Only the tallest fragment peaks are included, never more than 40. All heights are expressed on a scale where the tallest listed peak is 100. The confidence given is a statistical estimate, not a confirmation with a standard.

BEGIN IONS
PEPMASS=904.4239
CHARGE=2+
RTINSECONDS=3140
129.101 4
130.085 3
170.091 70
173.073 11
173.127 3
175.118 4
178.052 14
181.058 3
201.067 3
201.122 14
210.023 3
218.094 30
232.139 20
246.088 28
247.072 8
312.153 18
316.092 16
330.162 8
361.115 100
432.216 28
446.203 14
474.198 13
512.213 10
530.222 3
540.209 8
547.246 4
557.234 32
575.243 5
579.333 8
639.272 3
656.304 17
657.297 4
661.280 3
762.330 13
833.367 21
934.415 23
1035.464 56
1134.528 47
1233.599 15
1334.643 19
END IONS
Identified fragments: 173.127 -> internal-TV-CO; 175.118 -> y1; 201.122 -> internal-TV; 218.094 -> a2; 232.139 -> y2; 246.088 -> b2; 247.072 -> internal-MD; 312.153 -> internal-DIT-H2O; 330.162 -> internal-DIT; 361.115 -> b3; 432.216 -> y4; 446.203 -> a4; 474.198 -> b4; 530.222 -> y5-NH3; 547.246 -> y5; 557.234 -> b5-H2O; 575.243 -> b5; 656.304 -> b6-H2O; 661.280 -> y6; 762.330 -> y7; 833.367 -> y8; 934.415 -> y9; 1035.464 -> y10; 1134.528 -> y11; 1233.599 -> y12; 1334.643 -> y13
Suggested sequence: (+57.02)-GMDITVVTTATNDAEGR, 0.65; else GM(+57.02)DITVVTTATNDAEGR, 0.10
The fragments leave the site open.
Precursor neutral mass: 1806.833 Da

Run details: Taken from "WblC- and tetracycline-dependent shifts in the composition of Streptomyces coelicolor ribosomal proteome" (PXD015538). The biological source of the sample is Streptomyces coelicolor A3(2). Recorded for this sample: strain: A3(2); material: 70S ribosome fraction; genotype: wild type; treatment: untreated. The enzyme used for digestion was trypsin. The mass spectrometer used was Q Exactive, with HCD as the fragmentation method.